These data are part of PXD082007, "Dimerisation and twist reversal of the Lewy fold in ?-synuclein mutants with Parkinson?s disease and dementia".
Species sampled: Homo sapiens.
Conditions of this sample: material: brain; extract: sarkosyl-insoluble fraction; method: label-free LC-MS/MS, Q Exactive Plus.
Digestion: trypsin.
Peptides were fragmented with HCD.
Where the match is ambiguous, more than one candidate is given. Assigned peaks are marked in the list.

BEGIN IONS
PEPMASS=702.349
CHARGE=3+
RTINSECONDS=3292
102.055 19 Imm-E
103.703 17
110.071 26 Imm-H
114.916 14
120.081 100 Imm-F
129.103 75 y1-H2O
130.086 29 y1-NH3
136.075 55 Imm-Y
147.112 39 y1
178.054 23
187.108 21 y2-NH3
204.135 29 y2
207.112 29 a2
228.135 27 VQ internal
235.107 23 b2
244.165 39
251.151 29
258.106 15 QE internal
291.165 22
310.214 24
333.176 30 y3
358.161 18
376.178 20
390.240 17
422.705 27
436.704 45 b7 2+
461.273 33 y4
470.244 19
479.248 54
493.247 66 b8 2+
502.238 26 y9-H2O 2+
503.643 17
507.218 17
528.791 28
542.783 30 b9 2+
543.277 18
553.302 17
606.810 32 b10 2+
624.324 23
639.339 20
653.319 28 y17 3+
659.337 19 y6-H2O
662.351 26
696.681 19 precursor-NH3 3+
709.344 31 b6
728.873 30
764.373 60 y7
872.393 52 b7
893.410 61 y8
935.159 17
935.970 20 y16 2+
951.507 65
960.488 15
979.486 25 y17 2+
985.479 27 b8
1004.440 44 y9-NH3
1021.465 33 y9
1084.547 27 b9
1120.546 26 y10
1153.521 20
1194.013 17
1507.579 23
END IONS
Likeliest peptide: FSVTHHYLVQESTDKEGK
How sure: confident, 99%
Mods: none | Monoisotopic mass: 2104.0225 Da | Matched intensity: 64% | Bond coverage: 12 of 17 | Protein: Rab3 GTPase-activating protein catalytic subunit (RAB3GAP1, Q15042) | Location: 72-89 | Organism: Homo sapiens | Order not shown by the fragments: V3-H6, S12-D14